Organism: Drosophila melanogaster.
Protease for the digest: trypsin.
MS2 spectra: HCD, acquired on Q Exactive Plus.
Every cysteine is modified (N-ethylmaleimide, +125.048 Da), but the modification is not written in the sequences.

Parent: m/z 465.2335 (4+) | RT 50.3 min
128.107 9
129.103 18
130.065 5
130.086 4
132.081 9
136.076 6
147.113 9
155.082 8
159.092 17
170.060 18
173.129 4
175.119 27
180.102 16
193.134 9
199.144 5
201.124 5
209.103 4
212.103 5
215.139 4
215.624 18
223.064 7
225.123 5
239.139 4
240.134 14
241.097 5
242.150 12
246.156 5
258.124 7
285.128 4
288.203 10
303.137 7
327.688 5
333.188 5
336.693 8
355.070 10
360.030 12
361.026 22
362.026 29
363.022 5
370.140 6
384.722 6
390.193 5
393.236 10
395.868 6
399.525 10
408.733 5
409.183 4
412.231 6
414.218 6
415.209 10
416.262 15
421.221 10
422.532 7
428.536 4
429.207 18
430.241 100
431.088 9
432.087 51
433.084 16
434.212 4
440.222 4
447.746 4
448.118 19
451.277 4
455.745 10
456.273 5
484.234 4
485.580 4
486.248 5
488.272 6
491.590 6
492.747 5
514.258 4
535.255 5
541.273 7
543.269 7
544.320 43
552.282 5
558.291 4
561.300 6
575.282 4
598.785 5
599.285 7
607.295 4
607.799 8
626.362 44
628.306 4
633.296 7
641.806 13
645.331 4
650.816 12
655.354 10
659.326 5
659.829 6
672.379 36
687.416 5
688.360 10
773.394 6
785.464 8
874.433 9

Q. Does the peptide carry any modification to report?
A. Modifications to report: none.

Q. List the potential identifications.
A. WAEPRPHPNQSQPSAR (very strong)

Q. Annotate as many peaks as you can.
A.
m/z 430.241: y4
m/z 175.119: y1
m/z 429.207: b7-NH3^2
m/z 215.624: y4^2
m/z 159.092: imm(W)
m/z 641.806: b11-H2O^2
m/z 650.816: b11^2
m/z 874.433: b7
m/z 541.273: y5-NH3
m/z 543.269: b9^2
m/z 599.285: b10-NH3^2 13C
m/z 258.124: b2
m/z 773.394: y7
m/z 488.272: int PRPH
m/z 412.231: y4-H2O
m/z 598.785: b10-NH3^2
m/z 492.747: y9^2
m/z 486.248: b8^2
m/z 246.156: y2
m/z 333.188: y3
m/z 434.212: b11^3
m/z 607.295: b10^2
m/z 484.234: y9-NH3^2
m/z 628.306: y6-NH3
m/z 645.331: y6

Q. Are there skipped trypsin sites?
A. Missed sites: 0.